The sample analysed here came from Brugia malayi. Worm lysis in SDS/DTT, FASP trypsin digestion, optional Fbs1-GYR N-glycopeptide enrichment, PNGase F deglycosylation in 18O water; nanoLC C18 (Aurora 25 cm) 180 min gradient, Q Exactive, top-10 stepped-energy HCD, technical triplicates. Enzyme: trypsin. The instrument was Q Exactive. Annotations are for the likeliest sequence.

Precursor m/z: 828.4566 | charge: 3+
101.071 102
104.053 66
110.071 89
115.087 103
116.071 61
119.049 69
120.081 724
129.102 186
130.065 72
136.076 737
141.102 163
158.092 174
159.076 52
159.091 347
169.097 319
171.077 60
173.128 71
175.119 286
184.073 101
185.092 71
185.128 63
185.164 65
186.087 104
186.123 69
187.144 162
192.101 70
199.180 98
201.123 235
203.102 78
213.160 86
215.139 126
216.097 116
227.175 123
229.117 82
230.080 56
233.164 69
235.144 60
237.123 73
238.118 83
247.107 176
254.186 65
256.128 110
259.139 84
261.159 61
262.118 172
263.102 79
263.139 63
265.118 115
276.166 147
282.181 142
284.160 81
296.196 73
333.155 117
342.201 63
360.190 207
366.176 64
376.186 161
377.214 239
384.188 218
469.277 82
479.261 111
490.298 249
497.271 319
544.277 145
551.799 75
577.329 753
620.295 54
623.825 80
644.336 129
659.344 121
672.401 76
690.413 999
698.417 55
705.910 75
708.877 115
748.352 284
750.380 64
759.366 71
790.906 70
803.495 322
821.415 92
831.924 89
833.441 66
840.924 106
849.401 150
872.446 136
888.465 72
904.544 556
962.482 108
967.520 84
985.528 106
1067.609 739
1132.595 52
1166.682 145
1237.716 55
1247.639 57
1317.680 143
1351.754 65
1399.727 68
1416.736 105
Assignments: y1+ 175.119 | y2+ 276.166 | y3+ 377.214 | y4+ 490.298 | y5+ 577.329 | y6+ 690.413 | y7+ 803.495 | y8+ 904.544 | y9+ 1067.609 | y10+ 1166.682 | y11+ 1237.716 | y12+ 1351.754 | b3+ 216.097 | b5+ 384.188 | b6+ 497.271 | b7+ 644.336 | b8+ 759.366 | b9+ 872.446 | b10+ 985.528 | b11+ 1132.595 | b13+ 1317.680 | y1-NH3+ 158.092 | y2-NH3+ 259.139 | y3-NH3+ 360.190 | y6-H2O+ 672.401 | b5-H2O+ 366.176 | b6-H2O+ 479.261 | b10-H2O+ 967.520 | b14-NH3+ 1399.727 | a2+ 101.071 | a6+ 469.277 | internal PA-CO 141.102 | internal PA 169.097 | internal IS-CO 173.128 | internal SP 185.092 | internal AI 185.128 | internal NA 186.087 | internal TL-CO 187.144 | internal IL-CO 199.180 | internal IS 201.123 | internal TT 203.102 | internal TL 215.139 | internal IL 227.175 | internal DI 229.117 | internal IF-CO 233.164 | internal VY-CO 235.144 | internal YT-CO 237.123 | internal SPA-H2O 238.118 | internal YT-H2O 247.107 | internal SPA 256.128 | internal IF 261.159 | internal FN 262.118 | internal FD 263.102 | internal VY 263.139 | internal YT 265.118 | internal PAI 282.181 | internal FNA 333.155 | internal DIL 342.201 | internal IFD 376.186 | internal PAIFD 544.277 | F immonium 120.081 | Y immonium 136.076
ID: AGSPAIFDILFNAVYTLISLTTR, probability 99%
Modifications: none
Calculated monoisotopic mass: 2482.3472 Da
Precursor mass error: +0.3 ppm
Intensity explained: 76%
Backbone bonds with an ion: 19 of 22
From protein: Reticulon-like protein (Bma-ret-1, A0A1P6C838)
Position in protein: 6-28
Taxon: Brugia malayi
Neutral mass: 2482.348 Da
Order not shown by the fragments: A1-S3, P4-A5